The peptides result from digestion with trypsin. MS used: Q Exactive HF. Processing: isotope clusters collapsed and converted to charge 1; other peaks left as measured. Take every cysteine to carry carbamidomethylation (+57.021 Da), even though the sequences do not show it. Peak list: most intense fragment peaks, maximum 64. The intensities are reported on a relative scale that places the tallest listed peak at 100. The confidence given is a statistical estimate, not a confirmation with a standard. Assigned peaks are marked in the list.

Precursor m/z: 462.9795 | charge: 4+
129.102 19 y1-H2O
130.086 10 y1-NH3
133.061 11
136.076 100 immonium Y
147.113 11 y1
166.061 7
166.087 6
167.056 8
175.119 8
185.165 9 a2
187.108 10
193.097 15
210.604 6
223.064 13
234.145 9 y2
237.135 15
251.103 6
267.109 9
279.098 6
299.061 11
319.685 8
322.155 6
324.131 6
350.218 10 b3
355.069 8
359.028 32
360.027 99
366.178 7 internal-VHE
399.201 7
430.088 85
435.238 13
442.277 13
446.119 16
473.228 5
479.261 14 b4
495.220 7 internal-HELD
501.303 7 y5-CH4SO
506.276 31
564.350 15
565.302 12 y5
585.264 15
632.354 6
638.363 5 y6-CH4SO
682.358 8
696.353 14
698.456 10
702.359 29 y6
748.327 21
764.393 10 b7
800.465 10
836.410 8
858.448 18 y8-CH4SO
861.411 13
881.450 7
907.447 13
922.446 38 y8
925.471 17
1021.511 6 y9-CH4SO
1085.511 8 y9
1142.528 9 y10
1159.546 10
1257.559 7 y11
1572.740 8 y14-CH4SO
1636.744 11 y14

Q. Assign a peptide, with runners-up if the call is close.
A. LVHELDGYGYHAM[Oxidation]LSK (prob. 99%)

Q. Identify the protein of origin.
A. Site-2 protease family protein (NCAV_0296, A0A2K5APD4), residues 53 to 68.

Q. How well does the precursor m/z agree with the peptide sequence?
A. Calc. m/z 462.9792, error +0.7 ppm.

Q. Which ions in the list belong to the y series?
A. y1, y2, y5, y6, y8, y9, y10, y11 and y14.

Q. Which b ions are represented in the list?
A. b3, b4 and b7.